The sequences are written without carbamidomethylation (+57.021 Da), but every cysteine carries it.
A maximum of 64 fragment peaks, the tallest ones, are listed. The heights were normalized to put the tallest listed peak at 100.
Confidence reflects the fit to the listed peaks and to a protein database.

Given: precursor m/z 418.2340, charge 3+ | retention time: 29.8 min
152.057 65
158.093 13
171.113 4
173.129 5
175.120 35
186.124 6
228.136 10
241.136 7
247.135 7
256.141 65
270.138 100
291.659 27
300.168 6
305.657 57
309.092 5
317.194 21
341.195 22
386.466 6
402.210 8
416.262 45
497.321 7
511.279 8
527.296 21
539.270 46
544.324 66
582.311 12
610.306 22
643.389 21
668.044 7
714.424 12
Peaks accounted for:
175.120 → y1 +R
317.194 → y3 +AA
416.262 → y4 +V
544.324 → y5 +Q
643.389 → y6 +V
714.424 → y7 +A
158.093 → b3(2+) +SRA
402.210 → b4 +S
539.270 → b5 +H
270.138 → b5(2+)
610.306 → b6 +A
305.657 → b6(2+)
300.168 → y3-NH3
527.296 → y5-NH3
582.311 → a6
171.113 → AV internal
228.136 → VQ internal
Suggested sequence: SRASHAVQVAAR 99%
Elemental formula: C51H89N21O16
Source protein: Rhodanese domain-containing protein (SPO2900, Q5LPE8)

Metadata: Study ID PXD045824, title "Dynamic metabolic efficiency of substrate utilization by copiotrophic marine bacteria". The study covers Alteromonas macleodii and Ruegeria pomeroyi DSS-3. Sample details: strain: DSS-3; material: cells; medium: glucose + acetate. For digestion, trypsin was used. Measured on Orbitrap Fusion.